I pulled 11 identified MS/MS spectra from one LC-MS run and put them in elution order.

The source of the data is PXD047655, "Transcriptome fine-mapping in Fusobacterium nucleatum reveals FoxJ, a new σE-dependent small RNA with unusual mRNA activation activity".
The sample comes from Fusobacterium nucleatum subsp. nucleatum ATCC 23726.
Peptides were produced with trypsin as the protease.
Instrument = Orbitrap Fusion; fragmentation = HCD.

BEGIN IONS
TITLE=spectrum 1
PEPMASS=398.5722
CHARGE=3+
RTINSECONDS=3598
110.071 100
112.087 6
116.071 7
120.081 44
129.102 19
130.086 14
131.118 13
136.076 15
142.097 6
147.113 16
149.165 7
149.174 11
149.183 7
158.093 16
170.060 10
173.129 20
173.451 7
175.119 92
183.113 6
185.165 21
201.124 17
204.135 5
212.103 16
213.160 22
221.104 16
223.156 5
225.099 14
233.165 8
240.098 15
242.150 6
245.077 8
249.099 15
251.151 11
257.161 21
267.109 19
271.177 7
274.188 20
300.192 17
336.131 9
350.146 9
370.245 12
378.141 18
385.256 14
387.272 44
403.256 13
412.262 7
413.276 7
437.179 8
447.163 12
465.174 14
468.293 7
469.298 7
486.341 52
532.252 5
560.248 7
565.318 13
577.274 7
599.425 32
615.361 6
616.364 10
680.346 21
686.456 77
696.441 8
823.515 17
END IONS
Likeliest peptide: LQEHSIVLVR (0.99)
Theoretical neutral mass: 1192.6928 Da | Protein: Small ribosomal subunit protein uS12 (rpsL, Q8RIL9)
Interpreted peaks: 110.071 -> imm(H); 175.119 -> y1+; 686.456 -> y6+; 486.341 -> y4+; 387.272 -> y3+; 599.425 -> y5+; 213.160 -> int. IV; 257.161 -> y2-NH3+; 185.165 -> int. IV-CO; 274.188 -> y2+; 173.129 -> int. SI-CO; 267.109 -> int. EH; 300.192 -> int. SIV; 201.124 -> int. SI; 823.515 -> y7+; 158.093 -> y1-NH3+; 249.099 -> int. EH-H2O; 225.099 -> int. HS; 403.256 -> y7-H2O++; 370.245 -> y3-NH3+; 413.276 -> int. SIVL; 577.274 -> b5-H2O+; 412.262 -> y7++; 112.087 -> imm(R-NH3); 242.150 -> b2+; 183.113 -> int. SI-H2O

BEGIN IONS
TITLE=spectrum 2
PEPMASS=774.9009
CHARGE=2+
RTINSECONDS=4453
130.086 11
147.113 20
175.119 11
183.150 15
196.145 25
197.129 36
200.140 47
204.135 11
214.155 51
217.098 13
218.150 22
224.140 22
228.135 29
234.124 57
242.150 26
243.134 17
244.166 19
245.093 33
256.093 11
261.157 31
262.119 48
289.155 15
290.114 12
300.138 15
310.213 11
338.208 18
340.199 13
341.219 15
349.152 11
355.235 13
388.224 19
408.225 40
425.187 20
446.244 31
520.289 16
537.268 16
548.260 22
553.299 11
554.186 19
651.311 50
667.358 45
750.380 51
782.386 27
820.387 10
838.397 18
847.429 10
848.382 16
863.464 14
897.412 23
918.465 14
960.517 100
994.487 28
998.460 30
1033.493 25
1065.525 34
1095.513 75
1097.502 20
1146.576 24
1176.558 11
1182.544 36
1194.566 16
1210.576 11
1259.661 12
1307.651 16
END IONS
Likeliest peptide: KGSSNNPIVNEFGGK isolated at M+1 (0.98)
Theoretical neutral mass: 1546.7740 Da | Protein: Autotransporter-associated N-terminal domain-containing protein (C7Y58_00155, A0ABM6TMX0)
Interpreted peaks: 960.517 -> y9+; 750.380 -> y7+; 651.311 -> y6+; 262.119 -> int. FGG; 408.225 -> y4+; 261.157 -> y3+; 147.113 -> y1+; 537.268 -> y5+; 863.464 -> y8+; 310.213 -> int. PIV; 553.299 -> int. PIVNE; 130.086 -> y1-NH3+; 204.135 -> y2+

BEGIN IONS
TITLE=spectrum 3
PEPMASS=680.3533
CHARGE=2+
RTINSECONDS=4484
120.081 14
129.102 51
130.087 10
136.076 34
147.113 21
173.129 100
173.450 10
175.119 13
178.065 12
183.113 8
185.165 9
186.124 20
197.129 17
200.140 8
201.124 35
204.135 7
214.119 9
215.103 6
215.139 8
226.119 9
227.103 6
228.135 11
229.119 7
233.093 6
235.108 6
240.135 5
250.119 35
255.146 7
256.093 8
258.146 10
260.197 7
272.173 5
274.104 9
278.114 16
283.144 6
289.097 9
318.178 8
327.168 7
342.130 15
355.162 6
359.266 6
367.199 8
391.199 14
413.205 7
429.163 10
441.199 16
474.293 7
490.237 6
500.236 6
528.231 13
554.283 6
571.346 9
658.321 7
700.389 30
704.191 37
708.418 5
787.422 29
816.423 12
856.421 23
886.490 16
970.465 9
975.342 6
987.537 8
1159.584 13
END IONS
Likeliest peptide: SLGN[+0.9840]TVSPEDVIK (0.99)
Theoretical neutral mass: 1358.6929 Da | Protein: Isoleucine--tRNA ligase (ileS, Q8RH47)
Interpreted peaks: 173.129 -> a2+; 129.102 -> y1-H2O+; 201.124 -> b2+; 700.389 -> y6+; 787.422 -> y7+; 147.113 -> y1+; 441.199 -> int. PEDV; 886.490 -> y8+; 342.130 -> int. PED; 1159.584 -> y11+; 258.146 -> b3+; 130.087 -> y1-NH3+; 429.163 -> int. SPED; 274.104 -> int. GN[+0.9840]T; 183.113 -> b2-H2O+; 987.537 -> y9+; 256.093 -> int. GN[+0.9840]T-H2O; 260.197 -> y2+; 474.293 -> y4+; 413.205 -> int. VSPE; 554.283 -> int. PEDVI; 355.162 -> b4-H2O+; 359.266 -> y3+; 240.135 -> b3-H2O+

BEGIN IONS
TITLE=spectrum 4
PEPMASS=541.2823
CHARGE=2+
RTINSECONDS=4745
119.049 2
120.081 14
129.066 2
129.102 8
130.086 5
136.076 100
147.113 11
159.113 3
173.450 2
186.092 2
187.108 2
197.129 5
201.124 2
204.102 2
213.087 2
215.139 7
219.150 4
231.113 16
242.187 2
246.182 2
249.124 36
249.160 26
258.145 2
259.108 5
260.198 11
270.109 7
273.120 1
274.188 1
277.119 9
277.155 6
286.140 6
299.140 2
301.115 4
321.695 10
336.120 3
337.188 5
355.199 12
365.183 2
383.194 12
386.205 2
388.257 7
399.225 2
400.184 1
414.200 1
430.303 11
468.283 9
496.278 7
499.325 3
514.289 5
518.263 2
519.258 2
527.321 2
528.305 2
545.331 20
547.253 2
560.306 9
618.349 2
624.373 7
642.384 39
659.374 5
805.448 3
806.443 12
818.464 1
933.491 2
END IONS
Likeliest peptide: EFYPN[+0.9840]GILK (0.99)
Theoretical neutral mass: 1080.5492 Da | Protein: MORN repeat protein (HMPREF0397_0957, D5RCM2)
Interpreted peaks: 136.076 -> imm(Y); 642.384 -> y6+; 249.124 -> a2+; 545.331 -> y5+; 120.081 -> imm(F); 383.194 -> int. PN[+0.9840]GI; 260.198 -> y2+; 147.113 -> y1+; 430.303 -> y4+; 321.695 -> y6++; 277.119 -> b2+; 129.102 -> y1-H2O+; 270.109 -> int. PN[+0.9840]G; 496.278 -> int. PN[+0.9840]GIL; 286.140 -> int. N[+0.9840]GI; 259.108 -> b2-H2O+; 130.086 -> y1-NH3+; 805.448 -> y7+; 213.087 -> int. PN[+0.9840]; 242.187 -> y2-H2O+; 399.225 -> int. N[+0.9840]GIL; 528.305 -> y5-NH3+

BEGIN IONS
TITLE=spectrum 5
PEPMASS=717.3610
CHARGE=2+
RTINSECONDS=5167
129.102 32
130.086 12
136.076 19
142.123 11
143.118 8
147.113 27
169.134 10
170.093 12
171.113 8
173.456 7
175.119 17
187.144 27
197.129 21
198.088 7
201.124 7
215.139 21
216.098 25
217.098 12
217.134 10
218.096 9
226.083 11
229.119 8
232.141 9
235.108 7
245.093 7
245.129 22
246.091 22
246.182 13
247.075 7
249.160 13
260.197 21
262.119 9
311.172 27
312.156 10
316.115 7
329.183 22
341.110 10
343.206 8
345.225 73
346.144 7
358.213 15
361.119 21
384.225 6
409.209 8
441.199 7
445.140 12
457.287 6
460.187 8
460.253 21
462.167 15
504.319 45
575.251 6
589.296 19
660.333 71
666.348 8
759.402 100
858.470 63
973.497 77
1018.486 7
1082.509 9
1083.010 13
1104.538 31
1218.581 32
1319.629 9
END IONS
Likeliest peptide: ITNMDVVAEDLGR isolated at M+1 (0.99)
Theoretical neutral mass: 1431.7028 Da | Protein: 4-alpha-glucanotransferase (malQ, D5RDL6)
Interpreted peaks: 759.402 -> y7+; 973.497 -> y9+; 345.225 -> y3+; 660.333 -> y6+; 858.470 -> y8+; 1218.581 -> y11+; 1104.538 -> y10+; 187.144 -> a2+; 311.172 -> b3-H2O+; 216.098 -> int. TN; 329.183 -> b3+; 246.091 -> int. NM; 197.129 -> b2-H2O+; 215.139 -> b2+; 361.119 -> int. NMD; 460.253 -> y4+; 589.296 -> y5+; 175.119 -> y1+; 462.167 -> int. TNMD; 312.156 -> b3-NH3+; 232.141 -> y2+; 1319.629 -> y12+; 218.096 -> int. NM-CO; 460.187 -> int. NMDV; 229.119 -> int. DL; 143.118 -> int. VA-CO; 171.113 -> int. VA; 247.075 -> int. MD; 316.115 -> int. AED; 346.144 -> int. MDV; 201.124 -> int. DL-CO; 198.088 -> int. TN-H2O; 575.251 -> b5+

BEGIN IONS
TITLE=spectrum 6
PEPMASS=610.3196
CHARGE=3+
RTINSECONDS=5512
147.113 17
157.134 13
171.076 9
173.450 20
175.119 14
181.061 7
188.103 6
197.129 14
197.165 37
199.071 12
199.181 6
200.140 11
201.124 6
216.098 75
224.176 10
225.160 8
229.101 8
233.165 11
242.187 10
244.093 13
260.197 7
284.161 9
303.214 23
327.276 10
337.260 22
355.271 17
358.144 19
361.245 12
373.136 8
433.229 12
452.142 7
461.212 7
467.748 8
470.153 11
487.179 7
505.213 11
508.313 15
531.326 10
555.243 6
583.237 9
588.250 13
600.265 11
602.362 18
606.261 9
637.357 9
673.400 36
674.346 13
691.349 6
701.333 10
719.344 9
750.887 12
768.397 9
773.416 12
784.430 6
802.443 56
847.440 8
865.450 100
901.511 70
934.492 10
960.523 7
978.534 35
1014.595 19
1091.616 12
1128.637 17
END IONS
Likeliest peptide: TNIN[+0.9840]GAENIVEAAIDRK (0.95)
Theoretical neutral mass: 1827.9327 Da | Protein: UDP-N-acetylglucosamine 4,6-dehydratase (pseB, D5RFG3)
Interpreted peaks: 216.098 -> b2+; 901.511 -> y8+; 802.443 -> y7+; 673.400 -> y6+; 303.214 -> y2+; 1014.595 -> y9+; 602.362 -> y5+; 147.113 -> y1+; 1128.637 -> y10+; 244.093 -> int. N[+0.9840]GA; 750.887 -> y14++; 199.071 -> b2-NH3+; 531.326 -> y4+; 373.136 -> int. N[+0.9840]GAE; 784.430 -> y7-H2O+; 188.103 -> a2+; 555.243 -> b6-NH3+

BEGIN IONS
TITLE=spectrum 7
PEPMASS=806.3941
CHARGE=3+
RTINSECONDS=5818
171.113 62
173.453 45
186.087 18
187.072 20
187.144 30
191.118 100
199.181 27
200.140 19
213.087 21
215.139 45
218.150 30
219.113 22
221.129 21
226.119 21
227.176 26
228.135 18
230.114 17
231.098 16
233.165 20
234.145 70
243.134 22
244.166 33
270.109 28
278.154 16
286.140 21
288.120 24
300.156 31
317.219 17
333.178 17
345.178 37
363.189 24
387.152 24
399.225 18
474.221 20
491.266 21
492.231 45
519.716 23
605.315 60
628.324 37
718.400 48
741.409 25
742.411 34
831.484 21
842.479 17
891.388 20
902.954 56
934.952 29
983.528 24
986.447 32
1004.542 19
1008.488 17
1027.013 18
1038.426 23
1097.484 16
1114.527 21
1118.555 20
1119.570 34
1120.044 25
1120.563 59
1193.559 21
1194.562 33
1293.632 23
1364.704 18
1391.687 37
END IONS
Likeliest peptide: LGETFPERDTYEM[+15.9949]ILLEESK isolated at M+1 (0.90); alternatively IGETFPERDTYEM[+15.9949]ILLEESK isolated at M+1 (0.05)
These differ only by I and L, which have the same mass.
Theoretical neutral mass: 2415.1516 Da | Protein: Peptidase C26 (HMPREF0397_1539, D5REA4)
Interpreted peaks, taking the likeliest candidate: 234.145 -> y2+; 171.113 -> b2+; 605.315 -> y5+; 902.954 -> y15-CH4SO++; 718.400 -> y6+; 492.231 -> y4+; 345.178 -> y3-H2O+; 300.156 -> b3+; 934.952 -> y15++; 270.109 -> int. GET-H2O; 363.189 -> y3+; 288.120 -> int. GET; 1114.527 -> y18-H2O++; 831.484 -> y7+; 474.221 -> y4-H2O+; 1008.488 -> y16++

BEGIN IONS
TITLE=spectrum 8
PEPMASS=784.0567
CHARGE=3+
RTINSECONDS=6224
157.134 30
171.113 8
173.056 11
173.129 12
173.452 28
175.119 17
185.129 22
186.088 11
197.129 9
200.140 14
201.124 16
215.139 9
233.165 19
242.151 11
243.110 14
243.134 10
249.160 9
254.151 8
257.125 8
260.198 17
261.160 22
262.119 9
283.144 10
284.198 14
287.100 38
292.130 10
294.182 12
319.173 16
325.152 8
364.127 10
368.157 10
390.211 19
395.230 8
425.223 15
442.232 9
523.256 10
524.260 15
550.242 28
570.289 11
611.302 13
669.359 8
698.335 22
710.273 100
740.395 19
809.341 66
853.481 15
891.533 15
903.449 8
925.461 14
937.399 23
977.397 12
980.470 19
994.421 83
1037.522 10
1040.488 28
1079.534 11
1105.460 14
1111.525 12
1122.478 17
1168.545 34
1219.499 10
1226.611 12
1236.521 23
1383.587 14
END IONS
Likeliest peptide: ALEGAQLGILFNQGQVC[+57.0215]C[+57.0215]AGSR isolated at M+1 (0.99)
Theoretical neutral mass: 2348.1365 Da | Protein: Aldehyde dehydrogenase (NAD) family protein (aldA, D5RD92)
Interpreted peaks: 710.273 -> y6+; 994.421 -> y9+; 809.341 -> y7+; 157.134 -> a2+; 550.242 -> y5+; 937.399 -> y8+; 1236.521 -> y11+; 185.129 -> b2+; 261.160 -> int. LF; 740.395 -> b8+; 233.165 -> int. LF-CO; 390.211 -> y4+; 1122.478 -> y10+; 175.119 -> y1+; 319.173 -> y3+; 853.481 -> b9+; 1105.460 -> y10-NH3+; 1383.587 -> y12+; 284.198 -> int. LGI; 243.110 -> int. NQ; 977.397 -> y9-NH3+; 242.151 -> int. QL; 570.289 -> b6+; 186.088 -> int. QG; 1219.499 -> y11-NH3+; 243.134 -> int. LE; 215.139 -> int. LE-CO; 262.119 -> int. FN; 442.232 -> b5+; 257.125 -> int. GAQ; 171.113 -> int. LG

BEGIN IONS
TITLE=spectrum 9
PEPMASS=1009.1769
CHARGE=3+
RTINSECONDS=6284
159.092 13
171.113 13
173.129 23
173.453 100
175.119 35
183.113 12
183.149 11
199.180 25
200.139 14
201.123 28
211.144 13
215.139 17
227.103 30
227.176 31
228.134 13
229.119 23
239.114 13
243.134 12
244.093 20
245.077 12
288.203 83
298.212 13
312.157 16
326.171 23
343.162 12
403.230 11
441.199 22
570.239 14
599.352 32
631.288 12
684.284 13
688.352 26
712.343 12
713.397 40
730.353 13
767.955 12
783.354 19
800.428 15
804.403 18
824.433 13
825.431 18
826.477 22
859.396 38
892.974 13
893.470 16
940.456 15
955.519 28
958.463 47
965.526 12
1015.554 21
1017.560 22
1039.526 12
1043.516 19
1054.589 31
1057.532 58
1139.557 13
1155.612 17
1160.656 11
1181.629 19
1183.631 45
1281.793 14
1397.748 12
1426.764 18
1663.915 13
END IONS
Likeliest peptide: HTSFASVEVVPEVDENVEVEINPVDIR isolated at M+3 (0.90); alternatively HTSFASVEVVPEVDEN[+0.9840]VEVEINPVDIR isolated at M+2 (0.05)
Deamidation and a 13C precursor both add about 1 Da.
Theoretical neutral mass: 3021.4931 Da | Protein: Peptide chain release factor 2 (prfB, D5RCA2)
Interpreted peaks, taking the likeliest candidate: 288.203 -> y2+; 1057.532 -> b10+; 958.463 -> b9+; 1183.631 -> y10+; 713.397 -> y6+; 859.396 -> b8+; 175.119 -> y1+; 599.352 -> y5+; 1054.589 -> y9+; 955.519 -> y8+; 326.171 -> int. VPE; 441.199 -> int. PEVD; 826.477 -> y7+; 312.157 -> int. PVD; 940.456 -> b9-H2O+; 570.239 -> int. PEVDE; 239.114 -> b2+; 730.353 -> b7+; 684.284 -> int. PEVDEN; 631.288 -> b6+; 712.343 -> b7-H2O+; 343.162 -> int. ENV; 1039.526 -> b10-H2O+; 403.230 -> y3+

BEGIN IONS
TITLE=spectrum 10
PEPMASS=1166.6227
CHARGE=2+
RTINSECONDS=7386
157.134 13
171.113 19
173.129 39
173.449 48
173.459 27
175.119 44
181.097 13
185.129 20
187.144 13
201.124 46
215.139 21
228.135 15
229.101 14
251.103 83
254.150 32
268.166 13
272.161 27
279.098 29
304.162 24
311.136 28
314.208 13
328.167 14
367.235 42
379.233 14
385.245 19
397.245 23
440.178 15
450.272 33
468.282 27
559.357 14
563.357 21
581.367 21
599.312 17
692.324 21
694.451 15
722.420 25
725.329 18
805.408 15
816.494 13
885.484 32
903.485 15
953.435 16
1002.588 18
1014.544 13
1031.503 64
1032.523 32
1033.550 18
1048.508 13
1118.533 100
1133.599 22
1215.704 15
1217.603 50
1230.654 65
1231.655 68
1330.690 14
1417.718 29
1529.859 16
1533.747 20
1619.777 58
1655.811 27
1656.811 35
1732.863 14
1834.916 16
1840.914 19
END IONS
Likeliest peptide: ALSILTISDSLVSPEITSAEER isolated at M+1 (0.99)
Theoretical neutral mass: 2330.2217 Da | Protein: Uridine phosphorylase (deoD, D5RD99)
Interpreted peaks: 1118.533 -> y10+; 1031.503 -> y9+; 1619.777 -> y15+; 1217.603 -> y11+; 175.119 -> y1+; 367.235 -> b4-H2O+; 254.150 -> b3-H2O+; 1417.718 -> y13+; 272.161 -> b3+; 304.162 -> y2+; 397.245 -> int. LVSP; 581.367 -> b6-H2O+; 692.324 -> y6+; 185.129 -> b2+; 385.245 -> b4+; 694.451 -> b7-H2O+; 805.408 -> y7+; 1330.690 -> y12+; 1732.863 -> y16+; 314.208 -> int. LSI; 157.134 -> a2+

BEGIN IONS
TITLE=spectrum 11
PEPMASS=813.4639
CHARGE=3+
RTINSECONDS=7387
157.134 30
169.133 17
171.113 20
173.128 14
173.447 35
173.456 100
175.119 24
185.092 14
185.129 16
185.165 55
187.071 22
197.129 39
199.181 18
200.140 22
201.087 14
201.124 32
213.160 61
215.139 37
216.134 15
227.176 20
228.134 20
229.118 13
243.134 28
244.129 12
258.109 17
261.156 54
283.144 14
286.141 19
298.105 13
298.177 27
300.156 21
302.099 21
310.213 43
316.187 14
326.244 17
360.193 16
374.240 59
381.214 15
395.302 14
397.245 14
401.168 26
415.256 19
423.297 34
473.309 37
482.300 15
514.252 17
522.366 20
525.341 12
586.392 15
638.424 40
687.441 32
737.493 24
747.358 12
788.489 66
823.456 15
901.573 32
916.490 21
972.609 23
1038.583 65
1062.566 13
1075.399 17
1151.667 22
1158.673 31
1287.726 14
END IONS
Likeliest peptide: SKPVLIVADDIEGEALTTLVINK (0.99)
Theoretical neutral mass: 2437.3680 Da | Protein: Chaperonin GroEL (groEL, Q8R5X7)
Interpreted peaks: 788.489 -> y7+; 1038.583 -> b10+; 374.240 -> y3+; 261.156 -> y2+; 310.213 -> int. PVL; 638.424 -> b6+; 473.309 -> y4+; 423.297 -> int. PVLI; 901.573 -> y8+; 687.441 -> y6+; 1158.673 -> y11+; 298.177 -> int. LTT-H2O; 401.168 -> int. VADD; 737.493 -> b7+; 972.609 -> y9+; 1151.667 -> b11+; 302.099 -> int. ADD; 300.156 -> int. IEG; 522.366 -> int. PVLIV; 415.256 -> int. TTLV; 286.141 -> int. VAD; 258.109 -> int. GEA; 326.244 -> int. VLI; 586.392 -> y5+; 216.134 -> b2+; 1287.726 -> y12+; 316.187 -> int. LTT; 244.129 -> y2-NH3+; 525.341 -> b5+